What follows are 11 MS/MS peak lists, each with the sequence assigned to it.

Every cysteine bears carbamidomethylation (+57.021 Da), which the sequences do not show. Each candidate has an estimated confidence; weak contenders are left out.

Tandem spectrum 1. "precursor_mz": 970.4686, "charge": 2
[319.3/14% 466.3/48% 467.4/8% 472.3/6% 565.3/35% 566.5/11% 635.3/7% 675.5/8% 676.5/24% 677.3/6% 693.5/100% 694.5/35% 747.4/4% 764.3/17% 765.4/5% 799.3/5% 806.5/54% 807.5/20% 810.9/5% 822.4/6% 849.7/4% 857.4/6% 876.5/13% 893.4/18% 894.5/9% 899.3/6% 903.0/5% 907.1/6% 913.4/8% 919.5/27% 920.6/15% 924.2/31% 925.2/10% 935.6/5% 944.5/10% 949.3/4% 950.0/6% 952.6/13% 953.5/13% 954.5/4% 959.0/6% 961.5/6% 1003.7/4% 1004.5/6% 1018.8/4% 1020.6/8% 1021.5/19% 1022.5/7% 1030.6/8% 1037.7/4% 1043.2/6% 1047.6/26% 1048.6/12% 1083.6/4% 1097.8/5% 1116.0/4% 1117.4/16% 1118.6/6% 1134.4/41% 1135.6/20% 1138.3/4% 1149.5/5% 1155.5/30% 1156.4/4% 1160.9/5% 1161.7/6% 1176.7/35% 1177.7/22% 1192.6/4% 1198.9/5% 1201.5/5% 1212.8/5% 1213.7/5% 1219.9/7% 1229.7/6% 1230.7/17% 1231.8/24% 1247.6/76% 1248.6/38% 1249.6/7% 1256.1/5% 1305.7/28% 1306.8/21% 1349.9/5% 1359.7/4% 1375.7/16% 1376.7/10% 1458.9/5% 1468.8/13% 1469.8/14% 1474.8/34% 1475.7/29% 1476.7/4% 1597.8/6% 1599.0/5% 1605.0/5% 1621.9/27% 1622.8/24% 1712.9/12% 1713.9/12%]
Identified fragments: 319.3 is y3 | 466.3 is y4 | 565.3 is y5 | 693.5 is y6 | 806.5 is y7 | 919.5 is y8 | 1047.6 is y9 | 1176.7 is y10 | 1305.7 is y11 | 1468.8 is y12 | 1597.8 is y13 | 1712.9 is y14 | 472.3 is b4 | 635.3 is b5 | 764.3 is b6 | 893.4 is b7 | 1021.5 is b8 | 1134.4 is b9 | 1247.6 is b10 | 1375.7 is b11 | 1474.8 is b12 | 1621.9 is b13 | 675.5 is y6-H2O | 676.5 is y6-NH3 | 1030.6 is y9-NH3 | 747.4 is b6-NH3 | 876.5 is b7-NH3 | 1004.5 is b8-NH3 | 1117.4 is b9-NH3 | 1229.7 is b10-H2O | 1230.7 is b10-NH3 | 961.5 is prec-H2O++ | 467.4 is y4 M+1 | 566.5 is y5 M+1 | 677.3 is y6-NH3 M+1 | 694.5 is y6 M+1 | 765.4 is b6 M+1 | 807.5 is y7 M+1 | 894.5 is b7 M+1 | 920.6 is y8 M+1 | 1022.5 is b8 M+1 | 1048.6 is y9 M+1 | 1118.6 is b9-NH3 M+1 | 1135.6 is b9 M+1 | 1177.7 is y10 M+1 | 1248.6 is b10 M+1 | 1306.8 is y11 M+1 | 1376.7 is b11 M+1 | 1469.8 is y12 M+1 | 1475.7 is b12 M+1 | 1599.0 is y13 M+1 | 1622.8 is b13 M+1 | 1713.9 is y14 M+1
Best candidate: NIDEYEEQLIQVFGDK, 99%
Monoisotopic mass: 1938.9211 Da

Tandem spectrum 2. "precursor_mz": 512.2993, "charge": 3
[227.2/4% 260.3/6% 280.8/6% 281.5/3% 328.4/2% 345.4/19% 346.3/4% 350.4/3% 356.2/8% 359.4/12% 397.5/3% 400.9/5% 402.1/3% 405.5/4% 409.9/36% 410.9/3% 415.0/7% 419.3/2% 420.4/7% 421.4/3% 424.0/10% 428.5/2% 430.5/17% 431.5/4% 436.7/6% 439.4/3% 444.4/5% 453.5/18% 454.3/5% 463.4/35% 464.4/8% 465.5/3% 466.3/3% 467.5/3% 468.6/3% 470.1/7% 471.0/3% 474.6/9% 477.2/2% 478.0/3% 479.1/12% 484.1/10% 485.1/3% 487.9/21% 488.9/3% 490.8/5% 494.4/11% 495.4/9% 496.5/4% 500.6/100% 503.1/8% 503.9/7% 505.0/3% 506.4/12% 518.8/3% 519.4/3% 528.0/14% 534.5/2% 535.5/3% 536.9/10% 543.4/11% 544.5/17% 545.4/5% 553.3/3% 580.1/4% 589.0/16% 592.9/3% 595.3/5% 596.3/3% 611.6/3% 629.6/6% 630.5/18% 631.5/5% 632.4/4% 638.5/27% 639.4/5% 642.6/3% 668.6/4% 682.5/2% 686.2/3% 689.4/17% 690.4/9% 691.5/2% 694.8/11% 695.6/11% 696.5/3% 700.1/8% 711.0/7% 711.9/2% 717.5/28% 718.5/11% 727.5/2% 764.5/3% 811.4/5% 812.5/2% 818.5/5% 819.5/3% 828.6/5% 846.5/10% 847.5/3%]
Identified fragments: 260.3 is y2 | 430.5 is y4 | 543.4 is y5 | 630.5 is y6 | 717.5 is y7 | 846.5 is y8 | 424.0 is y8++ | 536.9 is y10++ | 463.4 is b4 | 689.4 is b6 | 345.4 is b6++ | 818.5 is b7 | 409.9 is b7++ | 453.5 is b8++ | 589.0 is b11++ | 638.5 is b12++ | 528.0 is y10-H2O++ | 487.9 is b9-H2O++ | 544.5 is b10-H2O++ | 359.4 is y3 or y7++ | 506.4 is prec-H2O+++ | 431.5 is y4 M+1 | 464.4 is b4 M+1 | 631.5 is y6 M+1 | 690.4 is b6 M+1 | 718.5 is y7 M+1 | 819.5 is b7 M+1 | 847.5 is y8 M+1
Best candidate: HLVLPEESSLAVLK, 99%
Monoisotopic mass: 1533.8766 Da

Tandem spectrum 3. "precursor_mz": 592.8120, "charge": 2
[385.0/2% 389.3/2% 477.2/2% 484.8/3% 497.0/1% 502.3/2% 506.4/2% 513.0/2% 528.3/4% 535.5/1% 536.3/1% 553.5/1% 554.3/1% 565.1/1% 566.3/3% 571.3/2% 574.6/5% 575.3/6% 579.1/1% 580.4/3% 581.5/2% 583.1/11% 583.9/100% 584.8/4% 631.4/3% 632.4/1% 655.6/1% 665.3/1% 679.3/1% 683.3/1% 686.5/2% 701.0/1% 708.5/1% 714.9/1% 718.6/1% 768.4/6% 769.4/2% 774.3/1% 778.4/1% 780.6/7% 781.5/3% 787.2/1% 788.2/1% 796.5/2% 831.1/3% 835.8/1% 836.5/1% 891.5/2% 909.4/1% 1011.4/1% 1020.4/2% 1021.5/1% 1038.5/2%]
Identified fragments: 631.4 is y5 | 385.0 is y6++ | 484.8 is y8++ | 528.3 is y9++ | 583.9 is prec-H2O++ | 632.4 is y5 M+1
Best candidate: ESSLHEILEK, 99%
Monoisotopic mass: 1183.6085 Da

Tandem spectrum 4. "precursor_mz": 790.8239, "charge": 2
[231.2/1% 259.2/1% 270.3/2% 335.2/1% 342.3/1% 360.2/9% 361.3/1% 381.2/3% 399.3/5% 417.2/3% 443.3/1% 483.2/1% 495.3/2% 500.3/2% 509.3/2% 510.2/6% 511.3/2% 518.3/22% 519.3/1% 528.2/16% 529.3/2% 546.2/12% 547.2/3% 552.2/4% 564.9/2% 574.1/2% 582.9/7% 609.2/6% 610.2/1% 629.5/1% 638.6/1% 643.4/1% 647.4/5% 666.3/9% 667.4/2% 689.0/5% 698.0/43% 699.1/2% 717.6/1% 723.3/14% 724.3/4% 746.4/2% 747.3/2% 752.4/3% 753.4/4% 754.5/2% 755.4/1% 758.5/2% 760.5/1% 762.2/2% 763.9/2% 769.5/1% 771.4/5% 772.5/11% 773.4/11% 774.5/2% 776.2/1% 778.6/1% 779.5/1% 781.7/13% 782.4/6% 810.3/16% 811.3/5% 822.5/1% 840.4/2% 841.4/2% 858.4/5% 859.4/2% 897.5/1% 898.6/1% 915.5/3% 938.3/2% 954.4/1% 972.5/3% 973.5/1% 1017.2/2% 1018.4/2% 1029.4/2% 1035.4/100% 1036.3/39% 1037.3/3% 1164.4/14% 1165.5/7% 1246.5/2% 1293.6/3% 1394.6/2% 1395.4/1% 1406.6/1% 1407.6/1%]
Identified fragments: 495.3 is y3 | 552.2 is y4 | 609.2 is y5 | 666.3 is y6 | 723.3 is y7 | 810.3 is y8 | 1035.4 is y10 | 1164.4 is y11 | 582.9 is y11++ | 1293.6 is y12 | 647.4 is y12++ | 698.0 is y13++ | 417.2 is b4 | 546.2 is b5 | 771.4 is b7 | 858.4 is b8 | 915.5 is b9 | 972.5 is b10 | 1018.4 is y10-NH3 | 399.3 is b4-H2O | 528.2 is b5-H2O | 753.4 is b7-H2O | 840.4 is b8-H2O | 518.3 is y10++ or a5 | 781.7 is prec-H2O++ | 529.3 is b5-H2O M+1 | 547.2 is b5 M+1 | 610.2 is y5 M+1 | 667.4 is y6 M+1 | 724.3 is y7 M+1 | 754.5 is b7-H2O M+1 | 811.3 is y8 M+1 | 859.4 is b8 M+1 | 973.5 is b10 M+1 | 1036.3 is y10 M+1 | 1165.5 is y11 M+1
Best candidate: SVTEEPQSGGGGCCR, 99%
Monoisotopic mass: 1579.6355 Da

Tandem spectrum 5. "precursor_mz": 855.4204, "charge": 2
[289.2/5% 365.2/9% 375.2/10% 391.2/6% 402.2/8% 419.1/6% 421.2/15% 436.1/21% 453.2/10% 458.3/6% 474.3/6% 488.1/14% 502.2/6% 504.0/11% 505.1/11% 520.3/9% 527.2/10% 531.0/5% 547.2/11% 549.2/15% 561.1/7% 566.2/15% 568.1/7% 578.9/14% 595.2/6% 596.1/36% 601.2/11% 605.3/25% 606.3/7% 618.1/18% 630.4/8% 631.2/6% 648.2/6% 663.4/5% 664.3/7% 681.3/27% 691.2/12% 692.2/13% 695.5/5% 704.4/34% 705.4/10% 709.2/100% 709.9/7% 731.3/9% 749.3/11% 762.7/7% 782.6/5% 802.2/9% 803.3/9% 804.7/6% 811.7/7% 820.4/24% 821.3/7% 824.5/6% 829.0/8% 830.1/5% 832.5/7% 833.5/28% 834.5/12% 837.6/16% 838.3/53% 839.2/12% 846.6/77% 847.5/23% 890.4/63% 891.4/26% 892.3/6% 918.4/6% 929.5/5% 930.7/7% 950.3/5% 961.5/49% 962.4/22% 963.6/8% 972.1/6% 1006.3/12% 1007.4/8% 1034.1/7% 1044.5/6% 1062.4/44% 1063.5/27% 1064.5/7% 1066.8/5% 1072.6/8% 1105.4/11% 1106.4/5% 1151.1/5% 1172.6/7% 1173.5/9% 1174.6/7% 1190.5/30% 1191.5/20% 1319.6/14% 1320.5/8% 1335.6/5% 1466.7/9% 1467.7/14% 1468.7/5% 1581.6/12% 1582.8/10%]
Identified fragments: 375.2 is y3 | 605.3 is y5 | 704.4 is y6 | 833.5 is y7 | 890.4 is y8 | 961.5 is y9 | 1062.4 is y10 | 1190.5 is y11 | 596.1 is y11++ | 1319.6 is y12 | 1466.7 is y13 | 1581.6 is y14 | 391.2 is b3 | 520.3 is b4 | 648.2 is b5 | 749.3 is b6 | 820.4 is b7 | 1006.3 is b9 | 1105.4 is b10 | 1335.6 is b12 | 1044.5 is y10-H2O | 1172.6 is y11-H2O | 1173.5 is y11-NH3 | 502.2 is b4-H2O | 630.4 is b5-H2O | 731.3 is b6-H2O | 803.3 is b7-NH3 | 846.6 is prec-H2O++ | 606.3 is y5 M+1 | 705.4 is y6 M+1 | 821.3 is b7 M+1 | 834.5 is y7 M+1 | 891.4 is y8 M+1 | 962.4 is y9 M+1 | 1007.4 is b9 M+1 | 1063.5 is y10 M+1 | 1106.4 is b10 M+1 | 1174.6 is y11-NH3 M+1 | 1191.5 is y11 M+1 | 1320.5 is y12 M+1 | 1582.8 is y14 M+1
Best candidate: KDFEQTAGEVTETVR, 99%
Monoisotopic mass: 1708.8268 Da

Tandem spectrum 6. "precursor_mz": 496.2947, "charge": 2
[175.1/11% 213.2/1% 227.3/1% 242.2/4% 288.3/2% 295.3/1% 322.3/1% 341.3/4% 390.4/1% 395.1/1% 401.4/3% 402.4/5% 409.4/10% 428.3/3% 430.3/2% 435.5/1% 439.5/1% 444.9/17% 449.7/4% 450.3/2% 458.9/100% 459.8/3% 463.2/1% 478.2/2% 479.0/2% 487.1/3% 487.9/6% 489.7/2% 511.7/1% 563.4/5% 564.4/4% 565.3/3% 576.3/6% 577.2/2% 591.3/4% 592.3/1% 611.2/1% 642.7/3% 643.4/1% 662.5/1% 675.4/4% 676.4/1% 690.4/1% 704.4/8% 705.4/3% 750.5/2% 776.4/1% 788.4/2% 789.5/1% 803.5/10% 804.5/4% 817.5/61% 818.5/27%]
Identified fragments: 175.1 is y2 | 288.3 is y3 | 401.4 is y4 | 242.2 is b2 | 428.3 is b4 | 591.3 is b5 | 704.4 is b6 | 817.5 is b7 | 409.4 is b7++ | 458.9 is b8++ | 675.4 is y6-H2O | 563.4 is a5 | 592.3 is b5 M+1 | 676.4 is y6-H2O M+1 | 705.4 is b6 M+1 | 818.5 is b7 M+1
Best candidate: IKGEYLIVG, 99%
Monoisotopic mass: 990.5750 Da

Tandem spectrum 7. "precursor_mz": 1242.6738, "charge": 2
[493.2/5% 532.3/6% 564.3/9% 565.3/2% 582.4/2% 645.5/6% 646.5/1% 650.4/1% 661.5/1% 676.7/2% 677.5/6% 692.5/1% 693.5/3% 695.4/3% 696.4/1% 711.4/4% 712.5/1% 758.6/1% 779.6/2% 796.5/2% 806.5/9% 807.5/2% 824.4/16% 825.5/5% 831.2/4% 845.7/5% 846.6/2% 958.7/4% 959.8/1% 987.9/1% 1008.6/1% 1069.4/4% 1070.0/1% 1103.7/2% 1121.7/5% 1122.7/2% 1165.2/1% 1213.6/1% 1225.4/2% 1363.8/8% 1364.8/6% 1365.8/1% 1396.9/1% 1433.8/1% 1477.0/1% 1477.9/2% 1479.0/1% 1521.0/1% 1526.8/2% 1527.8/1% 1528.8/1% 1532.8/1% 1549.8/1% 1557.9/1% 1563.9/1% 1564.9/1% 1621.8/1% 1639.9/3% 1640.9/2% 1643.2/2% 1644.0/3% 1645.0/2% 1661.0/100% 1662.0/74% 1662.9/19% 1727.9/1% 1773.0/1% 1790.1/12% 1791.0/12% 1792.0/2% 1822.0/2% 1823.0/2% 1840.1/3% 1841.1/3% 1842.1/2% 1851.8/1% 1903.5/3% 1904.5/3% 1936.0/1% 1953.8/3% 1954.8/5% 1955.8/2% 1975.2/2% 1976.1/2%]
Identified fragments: 532.3 is y5 | 645.5 is y6 | 845.7 is y8 | 958.7 is y9 | 1661.0 is y15 | 831.2 is y15++ | 1790.1 is y16 | 1069.4 is y19++ | 582.4 is b5 | 695.4 is b6 | 824.4 is b7 | 1526.8 is b13 | 1639.9 is b14 | 1840.1 is b16 | 1644.0 is y15-NH3 | 493.2 is b4-H2O | 564.3 is b5-H2O | 677.5 is b6-H2O | 806.5 is b7-H2O | 1823.0 is b16-NH3 | 1363.8 is y12 or b12 | 565.3 is b5-H2O M+1 | 646.5 is y6 M+1 | 696.4 is b6 M+1 | 807.5 is b7-H2O M+1 | 825.5 is b7 M+1 | 846.6 is y8 M+1 | 959.8 is y9 M+1 | 1527.8 is b13 M+1 | 1640.9 is b14 M+1 | 1645.0 is y15-NH3 M+1 | 1662.0 is y15 M+1 | 1791.0 is y16 M+1 | 1841.1 is b16 M+1
Best candidate: SFLYALEPSLQNYLSIITANVK, 99%
Monoisotopic mass: 2483.3312 Da

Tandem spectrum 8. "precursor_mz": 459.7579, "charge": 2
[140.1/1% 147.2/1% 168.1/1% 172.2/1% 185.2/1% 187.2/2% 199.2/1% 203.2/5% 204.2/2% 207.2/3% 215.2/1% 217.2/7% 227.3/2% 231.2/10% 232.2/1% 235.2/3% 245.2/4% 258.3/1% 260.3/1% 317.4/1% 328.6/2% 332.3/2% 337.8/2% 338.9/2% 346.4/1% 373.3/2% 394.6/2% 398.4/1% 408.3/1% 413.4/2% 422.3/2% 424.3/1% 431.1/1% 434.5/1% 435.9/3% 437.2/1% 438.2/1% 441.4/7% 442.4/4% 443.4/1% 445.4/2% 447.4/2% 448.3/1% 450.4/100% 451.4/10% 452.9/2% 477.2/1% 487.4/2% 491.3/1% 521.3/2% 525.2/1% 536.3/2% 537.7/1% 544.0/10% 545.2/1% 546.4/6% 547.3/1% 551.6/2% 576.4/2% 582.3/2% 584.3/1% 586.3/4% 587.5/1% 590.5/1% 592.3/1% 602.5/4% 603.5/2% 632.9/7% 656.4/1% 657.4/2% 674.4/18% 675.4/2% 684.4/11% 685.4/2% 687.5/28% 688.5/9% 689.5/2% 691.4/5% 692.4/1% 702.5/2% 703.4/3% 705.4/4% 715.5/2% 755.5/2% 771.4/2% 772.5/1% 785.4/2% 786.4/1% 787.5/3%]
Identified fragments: 546.4 is y5 | 674.4 is y6 | 787.5 is y7 | 245.2 is b2 | 373.3 is b3 | 217.2 is a2 | 687.5 is a6 | 450.4 is prec-H2O++ | 547.3 is y5 M+1 | 675.4 is y6 M+1
Best candidate: MLQTQLGK, 99%
Monoisotopic mass: 917.5004 Da

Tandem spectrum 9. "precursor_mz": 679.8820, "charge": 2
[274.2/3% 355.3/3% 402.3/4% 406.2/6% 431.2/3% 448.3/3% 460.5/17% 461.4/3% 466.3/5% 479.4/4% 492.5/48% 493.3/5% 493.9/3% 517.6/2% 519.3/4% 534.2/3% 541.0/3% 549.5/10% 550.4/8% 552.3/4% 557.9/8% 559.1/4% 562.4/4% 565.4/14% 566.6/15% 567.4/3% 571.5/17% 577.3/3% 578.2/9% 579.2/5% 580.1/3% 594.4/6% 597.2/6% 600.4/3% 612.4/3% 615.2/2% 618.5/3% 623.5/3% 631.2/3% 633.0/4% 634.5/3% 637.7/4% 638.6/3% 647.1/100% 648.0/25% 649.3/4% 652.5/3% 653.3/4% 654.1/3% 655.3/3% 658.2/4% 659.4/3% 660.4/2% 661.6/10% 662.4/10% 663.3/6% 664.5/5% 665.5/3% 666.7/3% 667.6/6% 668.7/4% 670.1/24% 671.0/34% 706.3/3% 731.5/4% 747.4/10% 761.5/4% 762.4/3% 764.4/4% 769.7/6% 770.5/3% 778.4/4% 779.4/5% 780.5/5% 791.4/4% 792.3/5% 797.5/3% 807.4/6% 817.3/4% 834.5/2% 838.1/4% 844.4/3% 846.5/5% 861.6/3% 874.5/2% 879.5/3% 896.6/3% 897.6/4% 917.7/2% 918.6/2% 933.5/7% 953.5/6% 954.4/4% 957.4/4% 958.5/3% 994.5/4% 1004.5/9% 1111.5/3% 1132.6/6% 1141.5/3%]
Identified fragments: 406.2 is y4 | 519.3 is y5 | 747.4 is y7 | 846.5 is y8 | 933.5 is y9 | 1004.5 is y10 | 1132.6 is y11 | 566.6 is y11++ | 355.3 is b3 | 612.4 is b6 | 953.5 is b9 | 594.4 is b6-H2O | 671.0 is prec-H2O++ | 954.4 is b9 M+1
Best candidate: ILQASVEVLSDGK, 90%
Monoisotopic mass: 1357.7453 Da

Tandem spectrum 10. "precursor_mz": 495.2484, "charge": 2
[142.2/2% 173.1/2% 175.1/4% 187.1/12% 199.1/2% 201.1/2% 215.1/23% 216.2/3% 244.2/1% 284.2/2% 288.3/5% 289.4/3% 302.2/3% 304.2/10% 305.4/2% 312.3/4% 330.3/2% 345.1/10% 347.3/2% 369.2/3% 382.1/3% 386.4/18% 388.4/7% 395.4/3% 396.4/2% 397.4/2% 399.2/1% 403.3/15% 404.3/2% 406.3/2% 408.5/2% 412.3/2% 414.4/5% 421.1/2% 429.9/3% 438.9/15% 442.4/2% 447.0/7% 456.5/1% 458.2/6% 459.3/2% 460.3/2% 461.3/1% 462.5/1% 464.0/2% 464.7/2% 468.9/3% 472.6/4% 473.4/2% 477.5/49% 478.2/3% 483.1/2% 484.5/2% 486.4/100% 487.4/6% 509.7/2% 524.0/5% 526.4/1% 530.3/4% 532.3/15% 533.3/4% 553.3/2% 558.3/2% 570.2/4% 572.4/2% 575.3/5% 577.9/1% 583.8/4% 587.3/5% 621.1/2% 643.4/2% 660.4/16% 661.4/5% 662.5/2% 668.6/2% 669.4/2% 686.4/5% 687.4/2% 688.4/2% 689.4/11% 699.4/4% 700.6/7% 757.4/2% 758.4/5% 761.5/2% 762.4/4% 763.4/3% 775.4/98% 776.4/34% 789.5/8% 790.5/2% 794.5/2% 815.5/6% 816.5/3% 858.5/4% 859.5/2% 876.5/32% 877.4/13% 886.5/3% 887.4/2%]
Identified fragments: 175.1 is y1 | 304.2 is y2 | 403.3 is y3 | 532.3 is y4 | 660.4 is y5 | 775.4 is y6 | 876.5 is y7 | 438.9 is y7++ | 215.1 is b2 | 330.3 is b3 | 458.2 is b4 | 587.3 is b5 | 686.4 is b6 | 815.5 is b7 | 757.4 is y6-H2O | 758.4 is y6-NH3 | 858.5 is y7-H2O | 570.2 is b5-NH3 | 187.1 is a2 | 302.2 is a3 | 486.4 is prec-H2O++ | 404.3 is y3 M+1 | 459.3 is b4 M+1 | 533.3 is y4 M+1 | 661.4 is y5 M+1 | 687.4 is b6 M+1 | 776.4 is y6 M+1 | 816.5 is b7 M+1 | 877.4 is y7 M+1
Best candidate: ITDQEVER, 99%
Monoisotopic mass: 988.4825 Da

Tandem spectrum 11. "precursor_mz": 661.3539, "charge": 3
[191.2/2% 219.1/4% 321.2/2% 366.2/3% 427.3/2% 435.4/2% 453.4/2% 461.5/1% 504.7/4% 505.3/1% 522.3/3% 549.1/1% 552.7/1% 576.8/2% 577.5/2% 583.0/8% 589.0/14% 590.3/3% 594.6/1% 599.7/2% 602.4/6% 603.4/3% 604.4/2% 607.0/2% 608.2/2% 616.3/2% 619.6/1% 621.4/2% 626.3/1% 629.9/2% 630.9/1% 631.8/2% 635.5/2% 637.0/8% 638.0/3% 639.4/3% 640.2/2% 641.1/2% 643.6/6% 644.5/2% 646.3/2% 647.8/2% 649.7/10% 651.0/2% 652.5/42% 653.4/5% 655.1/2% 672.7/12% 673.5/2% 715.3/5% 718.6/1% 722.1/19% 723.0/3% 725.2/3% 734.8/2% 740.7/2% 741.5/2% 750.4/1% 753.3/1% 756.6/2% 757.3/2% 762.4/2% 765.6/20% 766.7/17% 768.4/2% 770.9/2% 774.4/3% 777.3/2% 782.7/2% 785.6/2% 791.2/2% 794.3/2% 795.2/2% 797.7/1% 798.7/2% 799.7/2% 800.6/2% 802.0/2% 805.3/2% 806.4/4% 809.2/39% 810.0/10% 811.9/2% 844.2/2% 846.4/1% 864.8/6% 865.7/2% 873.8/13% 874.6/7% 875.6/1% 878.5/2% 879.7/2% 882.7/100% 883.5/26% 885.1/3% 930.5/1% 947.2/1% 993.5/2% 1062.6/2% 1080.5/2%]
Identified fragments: 637.0 is y11++ | 672.7 is y12++ | 722.1 is y13++ | 765.6 is y14++ | 809.2 is y15++ | 882.7 is y16++ | 219.1 is b2 | 366.2 is b3 | 639.4 is b6 | 873.8 is y16-H2O++ | 522.3 is b5-H2O
Best candidate: AFFSSVAPLTSDELEKLK, 99%
Monoisotopic mass: 1981.0408 Da

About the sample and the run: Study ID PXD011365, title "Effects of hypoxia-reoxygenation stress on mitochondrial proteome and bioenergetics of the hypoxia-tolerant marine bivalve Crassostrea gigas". The specimen is from Magallana gigas. Proteolytic enzyme: trypsin. Low-resolution MS/MS; allow 0.5 m/z on fragment masses.